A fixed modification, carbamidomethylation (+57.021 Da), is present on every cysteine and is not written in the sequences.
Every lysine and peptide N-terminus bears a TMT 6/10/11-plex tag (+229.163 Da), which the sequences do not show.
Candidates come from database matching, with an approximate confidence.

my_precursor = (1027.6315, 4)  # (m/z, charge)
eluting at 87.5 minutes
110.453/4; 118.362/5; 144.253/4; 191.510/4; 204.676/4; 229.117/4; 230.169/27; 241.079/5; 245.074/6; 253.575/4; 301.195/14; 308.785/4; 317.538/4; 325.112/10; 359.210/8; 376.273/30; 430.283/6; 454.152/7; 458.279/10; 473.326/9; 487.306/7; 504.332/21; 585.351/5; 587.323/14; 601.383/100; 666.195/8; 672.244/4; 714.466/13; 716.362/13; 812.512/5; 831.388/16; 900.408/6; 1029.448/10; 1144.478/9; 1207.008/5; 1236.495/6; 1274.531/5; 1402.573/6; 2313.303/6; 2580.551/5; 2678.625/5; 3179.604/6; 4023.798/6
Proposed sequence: EVEEDS[+79.9663]EDEEM[+15.9949]S[+79.9663]EDEEDDS[+79.9663]S[+79.9663]GEEVVIPQK - 0.85
Modified residues: phosphorylation on S6, oxidation on M11, phosphorylation on S12, phosphorylation on S19 and phosphorylation on S20; Intensity explained: 70%; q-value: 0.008; Organism: Homo sapiens; Residues the ladder does not order: S6-V25
Explained peaks: 229.117 internal-VE, 230.169 intact tag, 245.074 internal-ED, 301.195 y3++, 359.210 b1+, 376.273 y1+, 430.283 a2+, 458.279 b2+, 487.306 y2-NH3+, 504.332 y2+, 587.323 b3+, 601.383 y3+, 714.466 y4+, 716.362 b4+, 831.388 b5+, 900.408 b6-H3PO4+, 1029.448 b7-H3PO4+, 1144.478 b8-H3PO4+

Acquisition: The biological source of the sample is Homo sapiens. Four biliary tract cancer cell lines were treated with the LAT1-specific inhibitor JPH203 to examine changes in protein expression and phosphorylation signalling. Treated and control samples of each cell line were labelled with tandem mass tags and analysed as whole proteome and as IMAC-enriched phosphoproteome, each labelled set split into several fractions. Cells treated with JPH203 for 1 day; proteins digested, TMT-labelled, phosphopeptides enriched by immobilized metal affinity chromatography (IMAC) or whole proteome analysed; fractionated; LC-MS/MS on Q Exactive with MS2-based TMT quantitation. Recorded for this sample: strain: KKU-100; material: biliary tract cancer cells; extract: IMAC phosphopeptide enrichment. The peptides result from digestion with trypsin. The peptides were measured on Q Exactive.